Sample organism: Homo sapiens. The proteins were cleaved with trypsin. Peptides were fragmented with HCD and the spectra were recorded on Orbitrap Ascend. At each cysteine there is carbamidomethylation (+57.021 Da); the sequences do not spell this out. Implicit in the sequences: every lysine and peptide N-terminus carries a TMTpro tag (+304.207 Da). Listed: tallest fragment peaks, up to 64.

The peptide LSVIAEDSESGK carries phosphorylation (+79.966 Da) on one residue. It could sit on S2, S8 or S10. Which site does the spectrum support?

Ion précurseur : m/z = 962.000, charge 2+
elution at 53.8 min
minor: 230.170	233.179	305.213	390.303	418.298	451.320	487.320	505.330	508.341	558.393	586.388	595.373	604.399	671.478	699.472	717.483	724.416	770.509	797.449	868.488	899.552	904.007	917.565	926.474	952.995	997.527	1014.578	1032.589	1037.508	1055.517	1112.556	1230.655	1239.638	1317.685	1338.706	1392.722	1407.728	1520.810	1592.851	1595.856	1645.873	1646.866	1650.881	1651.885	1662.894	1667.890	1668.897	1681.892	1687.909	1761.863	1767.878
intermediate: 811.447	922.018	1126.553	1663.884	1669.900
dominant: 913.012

LS(ph)VIAEDSESGK, modified at S2. Evidence: y_5 at 811.447, y_8 at 1126.553 and y_9 at 1239.638. Fits S2. Does not fit S8. Fits S2, not S10: y_5 at 811.447, y_8 at 1126.553 and y_9 at 1239.638.

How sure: 0.99
Marked peaks: 451.32 -> y_1, 508.34 -> y_2, 595.37 -> y_3, 724.42 -> y_4, 811.45 -> y_5, 926.47 -> y_6, 1055.52 -> y_7, 1126.55 -> y_8, 1239.64 -> y_9, 1338.71 -> y_10, 418.30 -> b_1, 797.45 -> b_4, 868.49 -> b_5, 997.53 -> b_6, 1112.56 -> b_7, 1037.51 -> y_7-H2O, 1407.73 -> y_11-H3PO4, 487.32 -> b_2-H3PO4, 586.39 -> b_3-H3PO4, 699.47 -> b_4-H3PO4, 770.51 -> b_5-H3PO4, 899.55 -> b_6-H3PO4, 1014.58 -> b_7-H3PO4, 1230.66 -> b_9-H3PO4, 1317.69 -> b_10-H3PO4, 390.30 -> a_1, 913.01 -> precursor-H3PO4^2+, 953.00 -> precursor-H2O^2+, 305.21 -> whole tag